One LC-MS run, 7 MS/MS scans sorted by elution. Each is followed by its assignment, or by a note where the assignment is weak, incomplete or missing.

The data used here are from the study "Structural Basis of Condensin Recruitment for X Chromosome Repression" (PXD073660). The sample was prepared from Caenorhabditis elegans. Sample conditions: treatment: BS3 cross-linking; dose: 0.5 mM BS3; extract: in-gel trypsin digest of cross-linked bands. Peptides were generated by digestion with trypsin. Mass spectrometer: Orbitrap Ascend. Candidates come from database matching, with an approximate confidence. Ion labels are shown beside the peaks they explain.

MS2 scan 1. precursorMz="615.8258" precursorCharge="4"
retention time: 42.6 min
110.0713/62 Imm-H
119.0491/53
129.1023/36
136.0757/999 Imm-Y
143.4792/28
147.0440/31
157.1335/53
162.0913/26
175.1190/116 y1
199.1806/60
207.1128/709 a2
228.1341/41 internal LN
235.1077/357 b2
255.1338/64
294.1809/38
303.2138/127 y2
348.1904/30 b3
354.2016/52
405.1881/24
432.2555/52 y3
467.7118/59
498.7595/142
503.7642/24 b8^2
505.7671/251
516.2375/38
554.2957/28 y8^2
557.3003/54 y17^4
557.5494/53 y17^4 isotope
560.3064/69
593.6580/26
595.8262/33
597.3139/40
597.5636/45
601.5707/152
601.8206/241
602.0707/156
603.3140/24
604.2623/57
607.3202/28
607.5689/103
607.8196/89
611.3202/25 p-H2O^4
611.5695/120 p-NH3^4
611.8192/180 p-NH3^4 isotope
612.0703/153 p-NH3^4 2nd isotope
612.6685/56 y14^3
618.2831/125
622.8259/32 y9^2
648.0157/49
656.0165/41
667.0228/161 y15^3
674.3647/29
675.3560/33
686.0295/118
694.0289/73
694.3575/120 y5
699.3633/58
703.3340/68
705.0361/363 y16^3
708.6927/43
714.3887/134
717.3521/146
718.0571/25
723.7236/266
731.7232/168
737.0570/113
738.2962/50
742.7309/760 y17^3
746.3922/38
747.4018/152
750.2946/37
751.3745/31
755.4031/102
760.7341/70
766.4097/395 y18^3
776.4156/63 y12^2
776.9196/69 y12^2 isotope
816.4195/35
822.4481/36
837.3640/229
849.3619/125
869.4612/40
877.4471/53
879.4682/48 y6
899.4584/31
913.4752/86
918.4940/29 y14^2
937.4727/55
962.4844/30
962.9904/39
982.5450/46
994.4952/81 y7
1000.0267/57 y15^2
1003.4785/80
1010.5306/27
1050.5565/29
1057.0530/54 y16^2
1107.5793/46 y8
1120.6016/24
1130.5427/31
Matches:
- YALNYQRPPLHIDK(+57.02)FDEKR (prob. 0.50)
- YALNYQRPPLHIDKFD(+57.02)EKR (prob. 0.10)
- YALNYQRPPLHID(+57.02)KFDEKR (prob. 0.10)

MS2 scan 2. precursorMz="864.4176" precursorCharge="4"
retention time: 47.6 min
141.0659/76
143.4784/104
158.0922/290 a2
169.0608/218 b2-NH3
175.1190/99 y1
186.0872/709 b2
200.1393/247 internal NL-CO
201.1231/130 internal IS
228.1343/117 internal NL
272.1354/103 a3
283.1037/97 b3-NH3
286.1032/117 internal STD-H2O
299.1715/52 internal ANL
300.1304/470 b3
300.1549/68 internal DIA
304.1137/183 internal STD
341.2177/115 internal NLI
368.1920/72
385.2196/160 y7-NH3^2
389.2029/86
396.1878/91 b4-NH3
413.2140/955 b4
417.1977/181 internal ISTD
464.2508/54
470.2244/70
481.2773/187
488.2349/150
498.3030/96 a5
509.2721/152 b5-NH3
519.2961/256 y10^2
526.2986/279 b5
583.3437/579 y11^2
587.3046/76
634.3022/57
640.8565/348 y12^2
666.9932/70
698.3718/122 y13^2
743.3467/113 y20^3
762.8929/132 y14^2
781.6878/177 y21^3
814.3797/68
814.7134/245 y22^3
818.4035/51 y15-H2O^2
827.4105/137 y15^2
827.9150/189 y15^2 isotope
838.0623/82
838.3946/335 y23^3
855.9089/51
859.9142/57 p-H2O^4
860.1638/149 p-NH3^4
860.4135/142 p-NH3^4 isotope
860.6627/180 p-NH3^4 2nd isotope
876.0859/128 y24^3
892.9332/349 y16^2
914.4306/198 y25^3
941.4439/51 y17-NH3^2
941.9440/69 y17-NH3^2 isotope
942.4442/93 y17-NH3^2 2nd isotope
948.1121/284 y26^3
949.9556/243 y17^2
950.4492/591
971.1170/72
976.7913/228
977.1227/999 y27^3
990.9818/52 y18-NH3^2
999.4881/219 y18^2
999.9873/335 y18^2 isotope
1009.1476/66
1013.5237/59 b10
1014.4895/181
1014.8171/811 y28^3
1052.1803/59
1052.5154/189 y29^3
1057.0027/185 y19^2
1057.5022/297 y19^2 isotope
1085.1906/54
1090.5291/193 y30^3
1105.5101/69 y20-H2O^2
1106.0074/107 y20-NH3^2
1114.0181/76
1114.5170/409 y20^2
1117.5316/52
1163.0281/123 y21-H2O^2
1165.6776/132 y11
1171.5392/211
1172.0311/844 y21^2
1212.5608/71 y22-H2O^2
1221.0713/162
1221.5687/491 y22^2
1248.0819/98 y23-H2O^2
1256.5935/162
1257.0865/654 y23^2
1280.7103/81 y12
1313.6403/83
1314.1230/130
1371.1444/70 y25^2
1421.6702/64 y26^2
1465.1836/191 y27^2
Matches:
- NANLISTDIAVDN(+0.98)DVNMEEDDKPGPSRPATVR (prob. 0.55)
- NANLISTDIAVDNDVN(+0.98)MEEDDKPGPSRPATVR (prob. 0.40)

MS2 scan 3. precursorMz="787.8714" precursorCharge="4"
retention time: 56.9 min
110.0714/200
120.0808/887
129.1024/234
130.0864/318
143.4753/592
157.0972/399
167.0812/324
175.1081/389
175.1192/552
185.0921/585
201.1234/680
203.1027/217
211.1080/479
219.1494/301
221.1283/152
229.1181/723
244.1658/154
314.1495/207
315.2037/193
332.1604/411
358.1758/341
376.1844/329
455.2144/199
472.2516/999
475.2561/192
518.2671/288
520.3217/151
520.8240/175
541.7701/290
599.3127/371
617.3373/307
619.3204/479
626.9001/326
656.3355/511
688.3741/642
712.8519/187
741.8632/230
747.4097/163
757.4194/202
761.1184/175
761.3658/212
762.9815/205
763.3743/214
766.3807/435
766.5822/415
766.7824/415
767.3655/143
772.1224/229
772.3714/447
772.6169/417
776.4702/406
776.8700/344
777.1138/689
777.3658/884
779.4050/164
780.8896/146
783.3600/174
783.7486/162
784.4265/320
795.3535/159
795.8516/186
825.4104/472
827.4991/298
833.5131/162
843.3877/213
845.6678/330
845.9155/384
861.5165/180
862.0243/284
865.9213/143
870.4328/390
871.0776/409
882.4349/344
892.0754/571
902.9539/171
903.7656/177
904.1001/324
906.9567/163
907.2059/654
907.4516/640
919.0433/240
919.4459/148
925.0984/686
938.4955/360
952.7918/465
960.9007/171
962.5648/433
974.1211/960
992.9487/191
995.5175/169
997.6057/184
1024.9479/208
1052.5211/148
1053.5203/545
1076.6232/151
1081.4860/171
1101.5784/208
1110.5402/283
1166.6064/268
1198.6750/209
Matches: unidentified

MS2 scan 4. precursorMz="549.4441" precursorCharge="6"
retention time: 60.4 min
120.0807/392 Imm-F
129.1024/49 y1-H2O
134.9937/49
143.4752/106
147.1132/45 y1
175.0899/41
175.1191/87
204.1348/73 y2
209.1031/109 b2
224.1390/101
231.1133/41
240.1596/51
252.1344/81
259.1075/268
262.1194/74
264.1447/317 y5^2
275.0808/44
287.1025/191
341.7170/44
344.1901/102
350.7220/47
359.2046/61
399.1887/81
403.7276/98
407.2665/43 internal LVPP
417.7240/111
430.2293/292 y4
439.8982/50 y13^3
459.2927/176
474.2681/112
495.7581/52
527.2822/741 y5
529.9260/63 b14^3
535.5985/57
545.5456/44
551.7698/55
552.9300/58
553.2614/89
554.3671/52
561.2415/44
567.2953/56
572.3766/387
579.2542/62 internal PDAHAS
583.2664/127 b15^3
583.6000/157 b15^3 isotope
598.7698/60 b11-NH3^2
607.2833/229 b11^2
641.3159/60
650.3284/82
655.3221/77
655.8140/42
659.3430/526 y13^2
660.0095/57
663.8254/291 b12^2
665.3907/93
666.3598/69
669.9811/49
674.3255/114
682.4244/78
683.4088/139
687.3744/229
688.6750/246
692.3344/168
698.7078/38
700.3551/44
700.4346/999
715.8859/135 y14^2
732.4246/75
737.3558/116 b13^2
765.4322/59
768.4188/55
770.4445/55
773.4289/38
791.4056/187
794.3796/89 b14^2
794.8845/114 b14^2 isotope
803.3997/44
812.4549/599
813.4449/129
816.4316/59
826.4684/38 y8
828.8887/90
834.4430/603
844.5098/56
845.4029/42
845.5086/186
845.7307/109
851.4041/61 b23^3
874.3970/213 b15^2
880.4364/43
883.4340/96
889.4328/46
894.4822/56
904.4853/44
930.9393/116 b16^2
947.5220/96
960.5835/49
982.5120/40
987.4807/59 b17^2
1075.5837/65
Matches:
- AHESVNKDFGQIFNC(+57.02)LLPDAHASLVPPEGK selected as M+1 (prob. 0.90)

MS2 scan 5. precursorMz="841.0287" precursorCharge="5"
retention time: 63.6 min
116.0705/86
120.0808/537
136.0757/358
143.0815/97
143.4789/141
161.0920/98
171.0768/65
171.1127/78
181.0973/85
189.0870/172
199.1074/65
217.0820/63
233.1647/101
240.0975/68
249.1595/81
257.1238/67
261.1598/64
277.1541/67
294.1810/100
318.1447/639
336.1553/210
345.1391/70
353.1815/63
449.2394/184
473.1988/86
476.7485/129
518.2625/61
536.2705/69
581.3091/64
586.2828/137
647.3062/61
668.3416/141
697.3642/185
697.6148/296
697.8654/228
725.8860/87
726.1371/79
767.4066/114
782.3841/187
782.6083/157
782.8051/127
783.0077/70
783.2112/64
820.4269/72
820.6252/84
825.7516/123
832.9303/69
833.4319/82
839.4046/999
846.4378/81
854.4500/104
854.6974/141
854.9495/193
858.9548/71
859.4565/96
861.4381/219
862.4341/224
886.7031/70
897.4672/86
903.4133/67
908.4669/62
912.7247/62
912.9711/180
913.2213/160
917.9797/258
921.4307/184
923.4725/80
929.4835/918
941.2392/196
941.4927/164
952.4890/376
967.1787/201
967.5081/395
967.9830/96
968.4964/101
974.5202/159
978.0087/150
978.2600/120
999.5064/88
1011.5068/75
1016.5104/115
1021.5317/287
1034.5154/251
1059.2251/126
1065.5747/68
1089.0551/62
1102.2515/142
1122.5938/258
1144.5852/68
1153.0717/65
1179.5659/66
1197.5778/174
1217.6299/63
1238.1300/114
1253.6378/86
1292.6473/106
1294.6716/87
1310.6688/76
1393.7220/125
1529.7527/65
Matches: unassigned

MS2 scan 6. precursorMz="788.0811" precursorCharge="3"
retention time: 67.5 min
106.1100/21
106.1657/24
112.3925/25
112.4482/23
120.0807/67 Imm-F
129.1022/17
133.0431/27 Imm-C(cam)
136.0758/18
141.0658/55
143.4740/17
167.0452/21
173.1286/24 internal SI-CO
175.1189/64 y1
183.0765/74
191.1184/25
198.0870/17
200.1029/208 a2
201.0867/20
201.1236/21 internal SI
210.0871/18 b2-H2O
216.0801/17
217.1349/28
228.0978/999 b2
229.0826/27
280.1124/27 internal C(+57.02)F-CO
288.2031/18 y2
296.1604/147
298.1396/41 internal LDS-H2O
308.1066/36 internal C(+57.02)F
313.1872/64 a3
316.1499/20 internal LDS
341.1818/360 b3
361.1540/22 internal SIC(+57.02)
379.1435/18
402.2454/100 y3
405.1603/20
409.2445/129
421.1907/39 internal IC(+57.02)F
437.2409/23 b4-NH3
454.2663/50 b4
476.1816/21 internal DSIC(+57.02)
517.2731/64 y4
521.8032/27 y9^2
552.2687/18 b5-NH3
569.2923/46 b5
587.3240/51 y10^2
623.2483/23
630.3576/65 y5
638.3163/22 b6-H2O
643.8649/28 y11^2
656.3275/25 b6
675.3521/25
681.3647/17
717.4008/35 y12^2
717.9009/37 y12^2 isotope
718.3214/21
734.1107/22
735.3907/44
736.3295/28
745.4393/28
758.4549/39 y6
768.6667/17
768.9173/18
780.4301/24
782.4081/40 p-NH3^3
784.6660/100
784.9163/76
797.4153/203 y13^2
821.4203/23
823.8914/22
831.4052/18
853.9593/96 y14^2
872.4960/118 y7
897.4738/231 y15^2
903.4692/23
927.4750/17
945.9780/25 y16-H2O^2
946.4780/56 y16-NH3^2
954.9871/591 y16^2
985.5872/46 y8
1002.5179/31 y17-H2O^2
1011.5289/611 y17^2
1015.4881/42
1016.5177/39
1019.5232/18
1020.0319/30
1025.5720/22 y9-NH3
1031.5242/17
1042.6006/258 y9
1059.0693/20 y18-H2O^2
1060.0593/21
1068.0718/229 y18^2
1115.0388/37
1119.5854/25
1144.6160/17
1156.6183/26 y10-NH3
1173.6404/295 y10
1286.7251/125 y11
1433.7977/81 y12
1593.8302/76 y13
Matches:
- (+26.02)-SNILDSIC(+57.02)FIMGINKLDNIR (prob. 0.85)

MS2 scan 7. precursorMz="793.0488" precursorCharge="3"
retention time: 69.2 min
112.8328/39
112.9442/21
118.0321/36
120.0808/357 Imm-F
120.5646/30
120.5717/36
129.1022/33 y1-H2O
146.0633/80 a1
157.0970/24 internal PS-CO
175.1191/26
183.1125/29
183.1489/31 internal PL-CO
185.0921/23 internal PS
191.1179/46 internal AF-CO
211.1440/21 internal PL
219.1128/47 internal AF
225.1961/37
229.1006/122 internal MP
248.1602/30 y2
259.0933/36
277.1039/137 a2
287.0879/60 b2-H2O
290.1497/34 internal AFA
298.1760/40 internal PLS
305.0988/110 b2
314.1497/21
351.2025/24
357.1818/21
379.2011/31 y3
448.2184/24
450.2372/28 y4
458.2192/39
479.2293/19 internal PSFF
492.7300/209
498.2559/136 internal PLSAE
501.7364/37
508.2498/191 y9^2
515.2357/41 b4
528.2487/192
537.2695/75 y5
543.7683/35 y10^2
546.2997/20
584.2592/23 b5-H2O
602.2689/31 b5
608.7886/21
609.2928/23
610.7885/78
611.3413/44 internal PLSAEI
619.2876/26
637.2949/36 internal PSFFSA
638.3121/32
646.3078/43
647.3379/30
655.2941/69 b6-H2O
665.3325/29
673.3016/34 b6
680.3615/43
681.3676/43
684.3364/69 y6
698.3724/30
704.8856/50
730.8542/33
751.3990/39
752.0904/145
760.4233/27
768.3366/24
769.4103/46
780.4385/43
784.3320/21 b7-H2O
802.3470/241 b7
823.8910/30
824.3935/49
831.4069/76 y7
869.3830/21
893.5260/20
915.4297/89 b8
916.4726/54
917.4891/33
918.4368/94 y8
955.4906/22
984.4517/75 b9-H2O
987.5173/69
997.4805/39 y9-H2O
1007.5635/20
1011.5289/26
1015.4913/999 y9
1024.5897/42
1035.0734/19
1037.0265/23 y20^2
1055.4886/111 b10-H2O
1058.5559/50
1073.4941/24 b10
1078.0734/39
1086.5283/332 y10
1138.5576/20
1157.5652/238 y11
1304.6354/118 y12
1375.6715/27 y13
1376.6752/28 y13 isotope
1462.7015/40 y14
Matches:
- (+26.02)-M(+15.99)MPLSAEISAFAAPSFFSAMTK (prob. 0.35)
- (+26.02)-MM(+15.99)PLSAEISAFAAPSFFSAMTK (prob. 0.35)